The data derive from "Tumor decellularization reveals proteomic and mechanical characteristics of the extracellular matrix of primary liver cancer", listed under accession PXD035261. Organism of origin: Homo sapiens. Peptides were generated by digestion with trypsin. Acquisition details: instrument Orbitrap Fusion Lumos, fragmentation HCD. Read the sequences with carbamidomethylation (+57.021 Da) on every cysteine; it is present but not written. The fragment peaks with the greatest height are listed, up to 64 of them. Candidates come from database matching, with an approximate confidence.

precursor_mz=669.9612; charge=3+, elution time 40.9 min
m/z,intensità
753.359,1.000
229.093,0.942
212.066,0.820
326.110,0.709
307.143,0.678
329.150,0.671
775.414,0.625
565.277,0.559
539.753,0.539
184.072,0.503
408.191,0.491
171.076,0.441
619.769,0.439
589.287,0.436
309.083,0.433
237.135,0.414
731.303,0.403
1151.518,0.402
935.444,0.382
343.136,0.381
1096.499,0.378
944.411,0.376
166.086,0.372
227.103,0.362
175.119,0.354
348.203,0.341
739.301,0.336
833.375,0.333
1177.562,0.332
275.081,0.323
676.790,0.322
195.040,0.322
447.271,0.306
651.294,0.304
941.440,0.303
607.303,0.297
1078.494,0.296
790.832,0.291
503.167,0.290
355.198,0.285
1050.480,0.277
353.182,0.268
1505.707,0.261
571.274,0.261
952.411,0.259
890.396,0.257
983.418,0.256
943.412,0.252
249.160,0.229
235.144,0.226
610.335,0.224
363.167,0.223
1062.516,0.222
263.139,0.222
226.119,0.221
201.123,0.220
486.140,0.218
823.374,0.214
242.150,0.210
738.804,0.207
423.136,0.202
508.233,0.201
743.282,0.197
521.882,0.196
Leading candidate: NNNCPEKTDCPIHVYF
Match confidence: confident, 99%
Modified residues: only the fixed ones
Chemical formula: C86H126N24O28S2
Monoisotopic mass: 2006.8615 Da
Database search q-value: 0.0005
From protein: Collagen alpha-2(VI) chain (COL6A2, P12110)
Observed mass: 2006.862 Da
Specificity: one end was not made by the enzyme
Order taken from the database: P5-K7, P11-I12
Labelled peaks: y1 at 166.086, b2-NH3 at 212.066, b2 at 229.093, b3-NH3 at 326.110, y2 at 329.150, b3 at 343.136, int PIH at 348.203, int PEK at 355.198, int PIHV at 447.271, b4-NH3 at 486.140, b4 at 503.167, int CPIH at 508.233, y4 at 565.277, int PEKTD at 571.274, int PIHVY at 610.335, int PEKTDC at 731.303, y12++ at 753.359, y6 at 775.414, b13++ at 790.832, y13++ at 833.375, y14++ at 890.396, y7 at 935.444, y8 at 1050.480, y9 at 1151.518, y12 at 1505.707